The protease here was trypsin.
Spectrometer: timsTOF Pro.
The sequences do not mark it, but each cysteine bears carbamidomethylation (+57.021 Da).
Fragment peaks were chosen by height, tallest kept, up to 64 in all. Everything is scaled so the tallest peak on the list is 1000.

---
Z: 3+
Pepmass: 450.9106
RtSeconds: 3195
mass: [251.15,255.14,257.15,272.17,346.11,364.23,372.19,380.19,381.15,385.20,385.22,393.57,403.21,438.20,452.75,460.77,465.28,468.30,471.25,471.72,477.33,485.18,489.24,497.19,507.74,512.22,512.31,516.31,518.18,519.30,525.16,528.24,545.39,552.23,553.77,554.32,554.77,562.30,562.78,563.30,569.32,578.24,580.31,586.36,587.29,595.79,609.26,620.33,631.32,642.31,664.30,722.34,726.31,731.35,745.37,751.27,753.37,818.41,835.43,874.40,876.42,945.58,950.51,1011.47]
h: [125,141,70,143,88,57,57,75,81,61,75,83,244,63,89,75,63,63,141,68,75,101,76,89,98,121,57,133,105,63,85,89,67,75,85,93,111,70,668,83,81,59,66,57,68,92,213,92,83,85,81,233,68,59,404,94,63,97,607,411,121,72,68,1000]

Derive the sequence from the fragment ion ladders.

Charge 3+ and m/z 450.9106 put the neutral mass of the precursor at 1349.710 Da.

y fragments, read from the C-terminus, starting with one water and one proton (19.018):
y2 272.17: +253.15 = a mass that would fit P + R
y3 403.21: +131.04 = M
y4 516.31: +113.10 = L/I
y5 631.32: +115.01 = D
y6 745.37: +114.05 = N
y7 874.40: +129.03 = E
y8 1011.47: +137.07 = H
The last y ion falls 339.25 short of MH+, which corresponds to a gap that this step does not resolve

The b ladder begins at 1.007 (a proton) and is read from the N-terminus:
b? 477.33: +476.32 = a gap that this step does not resolve
b? 835.43: +358.10 = a gap that this step does not resolve

These singly charged ions give only part of the sequence: {339.25}HENDLM{253.15}. Leu and Ile weigh the same, so both are written L.

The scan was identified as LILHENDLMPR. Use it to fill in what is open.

LIL weighs 339.252, for the gap of 339.25.
PR weighs 253.154, for the gap of 253.15.
The whole peptide comes to 1349.713 Da, against 1349.710 measured.

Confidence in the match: confident
Labelled peaks: 272.17 [y(2)], 403.21 [y(3)], 516.31 [y(4)], 631.32 [y(5)], 745.37 [y(6)], 874.40 [y(7)], 1011.47 [y(8)], 562.78 [y(9)++], 477.33 [b(4)], 835.43 [b(7)], 255.14 [y(2)-NH3], 553.77 [y(9)-H2O++], 818.41 [b(7)-NH3], 251.15 [internal LH], 364.23 [internal ILH], 380.19 [internal LHE], 381.15 [internal HEN]